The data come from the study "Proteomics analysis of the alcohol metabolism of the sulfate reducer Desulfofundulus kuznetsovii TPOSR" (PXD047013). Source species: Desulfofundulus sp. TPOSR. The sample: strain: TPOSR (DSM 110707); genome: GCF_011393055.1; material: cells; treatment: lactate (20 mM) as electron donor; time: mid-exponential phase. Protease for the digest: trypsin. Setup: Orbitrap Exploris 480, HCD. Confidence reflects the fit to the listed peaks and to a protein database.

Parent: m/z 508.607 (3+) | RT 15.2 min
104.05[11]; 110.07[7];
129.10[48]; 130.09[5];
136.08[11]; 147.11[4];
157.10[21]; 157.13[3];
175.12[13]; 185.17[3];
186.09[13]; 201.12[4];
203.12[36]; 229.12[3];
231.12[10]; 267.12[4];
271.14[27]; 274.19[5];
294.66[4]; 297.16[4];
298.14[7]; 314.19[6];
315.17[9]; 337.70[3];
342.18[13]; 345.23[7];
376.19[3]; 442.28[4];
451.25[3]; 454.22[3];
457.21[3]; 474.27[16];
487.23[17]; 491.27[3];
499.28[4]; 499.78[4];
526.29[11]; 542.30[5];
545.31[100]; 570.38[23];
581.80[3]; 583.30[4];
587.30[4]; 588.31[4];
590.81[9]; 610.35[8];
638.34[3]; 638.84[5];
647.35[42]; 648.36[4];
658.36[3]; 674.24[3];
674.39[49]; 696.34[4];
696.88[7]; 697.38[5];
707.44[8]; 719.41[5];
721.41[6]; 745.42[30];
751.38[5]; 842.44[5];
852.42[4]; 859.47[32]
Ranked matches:
  MVLETNEHPGRLK [secure]
PTMs: none; Elemental formula: C65H110N20O20S; Calculated mass: 1522.7926 Da; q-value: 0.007; From protein: Pyrroline-5-carboxylate reductase (proC, A0A1M6CFV4); Protein positions: 216-228; Observed mass: 1522.799 Da; Order taken from the database: T5-E7, P9-L12
Identified fragments: 147.11 is y1; 570.38 is y5; 707.44 is y6; 526.29 is y9^2; 590.81 is y10^2; 647.35 is y11^2; 696.88 is y12^2; 231.12 is b2; 129.10 is y1-H2O; 130.09 is y1-NH3; 581.80 is y10-H2O^2; 638.34 is y11-H2O^2; 638.84 is y11-NH3^2; 203.12 is a2; 104.05 is M immonium; 110.07 is H immonium